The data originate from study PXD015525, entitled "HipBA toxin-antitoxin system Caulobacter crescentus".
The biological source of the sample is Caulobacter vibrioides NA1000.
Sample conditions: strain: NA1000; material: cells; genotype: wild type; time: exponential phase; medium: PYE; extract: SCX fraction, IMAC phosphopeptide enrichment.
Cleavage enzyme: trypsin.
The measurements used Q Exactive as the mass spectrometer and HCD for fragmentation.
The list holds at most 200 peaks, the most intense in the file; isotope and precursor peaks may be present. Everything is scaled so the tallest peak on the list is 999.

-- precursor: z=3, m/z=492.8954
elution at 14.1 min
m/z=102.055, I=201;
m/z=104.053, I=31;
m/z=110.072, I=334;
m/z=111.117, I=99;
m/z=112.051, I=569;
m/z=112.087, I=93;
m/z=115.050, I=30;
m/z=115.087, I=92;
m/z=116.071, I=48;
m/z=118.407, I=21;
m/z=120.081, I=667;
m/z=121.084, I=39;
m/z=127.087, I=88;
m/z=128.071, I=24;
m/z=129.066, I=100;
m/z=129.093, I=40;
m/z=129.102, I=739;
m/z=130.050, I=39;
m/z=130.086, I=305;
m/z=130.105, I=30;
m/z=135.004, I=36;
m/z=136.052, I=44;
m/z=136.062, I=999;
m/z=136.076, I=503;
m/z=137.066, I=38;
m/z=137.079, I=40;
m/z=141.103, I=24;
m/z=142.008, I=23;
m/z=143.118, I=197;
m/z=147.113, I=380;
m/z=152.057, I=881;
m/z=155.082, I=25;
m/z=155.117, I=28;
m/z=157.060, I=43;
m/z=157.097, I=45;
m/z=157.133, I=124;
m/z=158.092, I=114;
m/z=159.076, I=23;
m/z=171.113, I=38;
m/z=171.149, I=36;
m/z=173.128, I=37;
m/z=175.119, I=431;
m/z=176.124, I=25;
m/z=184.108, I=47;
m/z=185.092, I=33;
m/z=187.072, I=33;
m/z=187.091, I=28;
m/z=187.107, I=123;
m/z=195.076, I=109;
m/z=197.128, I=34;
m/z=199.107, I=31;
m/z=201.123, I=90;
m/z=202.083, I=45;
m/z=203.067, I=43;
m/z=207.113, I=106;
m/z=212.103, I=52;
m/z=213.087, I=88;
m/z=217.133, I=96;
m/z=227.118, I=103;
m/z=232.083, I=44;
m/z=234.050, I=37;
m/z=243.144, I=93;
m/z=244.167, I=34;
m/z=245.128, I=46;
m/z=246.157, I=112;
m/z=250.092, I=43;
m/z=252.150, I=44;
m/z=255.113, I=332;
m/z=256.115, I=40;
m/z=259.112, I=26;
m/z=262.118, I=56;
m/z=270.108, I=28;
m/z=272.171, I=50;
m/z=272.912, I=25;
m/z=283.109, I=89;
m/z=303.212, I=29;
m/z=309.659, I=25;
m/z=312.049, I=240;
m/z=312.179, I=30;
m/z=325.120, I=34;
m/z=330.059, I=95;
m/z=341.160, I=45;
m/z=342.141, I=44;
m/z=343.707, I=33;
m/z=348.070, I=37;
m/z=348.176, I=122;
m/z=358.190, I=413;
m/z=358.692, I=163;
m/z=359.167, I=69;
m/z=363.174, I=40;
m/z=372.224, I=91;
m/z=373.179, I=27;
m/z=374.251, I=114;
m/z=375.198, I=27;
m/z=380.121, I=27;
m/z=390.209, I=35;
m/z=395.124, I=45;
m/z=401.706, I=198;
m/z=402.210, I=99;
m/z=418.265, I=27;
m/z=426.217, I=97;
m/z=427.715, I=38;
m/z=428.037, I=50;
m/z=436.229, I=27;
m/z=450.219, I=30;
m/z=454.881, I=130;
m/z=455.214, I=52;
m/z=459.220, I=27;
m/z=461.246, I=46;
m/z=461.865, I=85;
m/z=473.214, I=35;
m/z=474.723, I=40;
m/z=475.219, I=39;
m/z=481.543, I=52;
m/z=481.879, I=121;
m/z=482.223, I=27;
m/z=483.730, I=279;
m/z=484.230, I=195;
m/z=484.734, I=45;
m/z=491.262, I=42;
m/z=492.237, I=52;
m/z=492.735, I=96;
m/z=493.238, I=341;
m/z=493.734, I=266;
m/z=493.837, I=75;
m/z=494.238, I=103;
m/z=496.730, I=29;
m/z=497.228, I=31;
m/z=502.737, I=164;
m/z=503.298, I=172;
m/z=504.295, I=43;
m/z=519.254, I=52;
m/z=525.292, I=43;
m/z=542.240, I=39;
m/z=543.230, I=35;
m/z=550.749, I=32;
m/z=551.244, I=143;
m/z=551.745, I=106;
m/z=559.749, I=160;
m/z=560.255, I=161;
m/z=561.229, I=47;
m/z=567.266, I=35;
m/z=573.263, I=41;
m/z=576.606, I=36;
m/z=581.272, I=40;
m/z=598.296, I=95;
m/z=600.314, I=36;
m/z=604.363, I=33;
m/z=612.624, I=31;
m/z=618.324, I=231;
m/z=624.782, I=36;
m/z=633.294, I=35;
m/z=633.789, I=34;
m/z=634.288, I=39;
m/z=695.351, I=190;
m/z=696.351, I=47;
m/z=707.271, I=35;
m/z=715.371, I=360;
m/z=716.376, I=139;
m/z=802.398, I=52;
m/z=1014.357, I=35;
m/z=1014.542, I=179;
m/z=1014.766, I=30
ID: NPFNSDSPDEARK
Estimated confidence: near certain
Also possible: none in contention
PTMs: none
Chemical formula: C61H93N19O24
Error: +0.2 ppm
Cleavages seen: 12 of 12
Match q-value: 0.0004
From protein: L-lysine/L-arginine carboxypeptidase (CCNA_02754, A0A0H3CAM5)
Position in protein: 188-200
Measured neutral mass: 1475.664 Da
Residues the ladder does not order: none
Matched peaks:
- 102.055: immonium E
- 112.087: immonium R-NH3
- 120.081: immonium F
- 121.084: immonium F iso1
- 129.102: y1-H2O
- 130.086: y1-NH3
- 130.105: y1-H2O iso1
- 147.113: y1
- 184.108: a2
- 195.076: b2-NH3
- 212.103: b2
- 243.144: y4-H2O^2+
- 252.150: y4^2+
- 303.212: y2
- 309.659: y5^2+
- 341.160: b3-H2O
- 342.141: b3-NH3
- 358.190: y6^2+
- 358.692: y6^2+ iso1
- 359.167: b3
- 374.251: y3
- 401.706: y7^2+
- 402.210: y7^2+ iso1
- 450.219: y8-H2O^2+
- 454.881: y12^3+
- 455.214: y12^3+ iso1
- 459.220: y8^2+
- 473.214: b4
- 502.737: y9^2+
- 503.298: y4
- 542.240: b5-H2O
- 543.230: b5-NH3
- 550.749: y10-H2O^2+
- 551.244: y10-NH3^2+
- 551.745: y10-NH3^2+ iso1
- 559.749: y10^2+
- 560.255: b5
- 561.229: PFNSD internal
- 600.314: y5-H2O
- 618.324: y5
- 624.782: y11-NH3^2+
- 633.294: y11^2+
- 715.371: y6
- 716.376: y6 iso1
- 802.398: y7